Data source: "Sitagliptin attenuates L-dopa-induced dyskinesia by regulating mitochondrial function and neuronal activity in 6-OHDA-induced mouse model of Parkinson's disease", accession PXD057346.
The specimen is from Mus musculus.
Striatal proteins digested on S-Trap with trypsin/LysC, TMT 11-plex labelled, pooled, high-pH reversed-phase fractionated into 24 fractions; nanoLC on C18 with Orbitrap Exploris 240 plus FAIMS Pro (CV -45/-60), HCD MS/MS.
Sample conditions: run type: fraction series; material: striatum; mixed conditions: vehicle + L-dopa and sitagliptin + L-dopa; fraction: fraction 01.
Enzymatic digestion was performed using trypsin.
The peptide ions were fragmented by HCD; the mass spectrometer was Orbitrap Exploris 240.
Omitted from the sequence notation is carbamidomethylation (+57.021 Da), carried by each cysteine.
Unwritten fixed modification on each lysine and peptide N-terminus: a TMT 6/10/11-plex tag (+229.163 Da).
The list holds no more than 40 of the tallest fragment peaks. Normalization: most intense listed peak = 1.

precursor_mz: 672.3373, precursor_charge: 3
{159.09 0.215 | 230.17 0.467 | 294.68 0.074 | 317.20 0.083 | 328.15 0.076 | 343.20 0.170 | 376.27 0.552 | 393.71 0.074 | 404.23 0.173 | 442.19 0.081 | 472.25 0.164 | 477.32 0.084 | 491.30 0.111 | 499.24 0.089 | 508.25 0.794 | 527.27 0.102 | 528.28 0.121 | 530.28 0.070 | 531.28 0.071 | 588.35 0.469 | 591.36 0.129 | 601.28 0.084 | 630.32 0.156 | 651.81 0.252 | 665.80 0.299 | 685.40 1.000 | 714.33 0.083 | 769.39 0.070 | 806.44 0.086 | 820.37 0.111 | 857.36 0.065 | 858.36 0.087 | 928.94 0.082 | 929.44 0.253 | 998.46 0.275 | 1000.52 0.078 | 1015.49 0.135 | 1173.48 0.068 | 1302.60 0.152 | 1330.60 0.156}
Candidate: SSPERNDWEPPDK, 99%
Theoretical neutral mass: 2014.0162 Da
Backbone bonds with an ion: 10 of 12
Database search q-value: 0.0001
Source protein: Sorbin and SH3 domain containing 1 (Sorbs1, A0A286YCI8)
Protein's organism: Mus musculus
Assigned peaks:
W immonium: 159.09
cleaved tag: 230.17
y3(2+): 294.68
b1: 317.20
y4(2+): 343.20
y1: 376.27
b5(2+): 393.71
b2: 404.23
y2: 491.30
b7-H2O(2+): 499.24
b7(2+): 508.25
y3: 588.35
b8(2+): 601.28
b4: 630.32
b9(2+): 665.80
y4: 685.40
b10(2+): 714.33
b5-NH3: 769.39
b12(2+): 820.37
b7-NH3: 998.46
y6: 1000.52
b7: 1015.49
a9: 1302.60
b9: 1330.60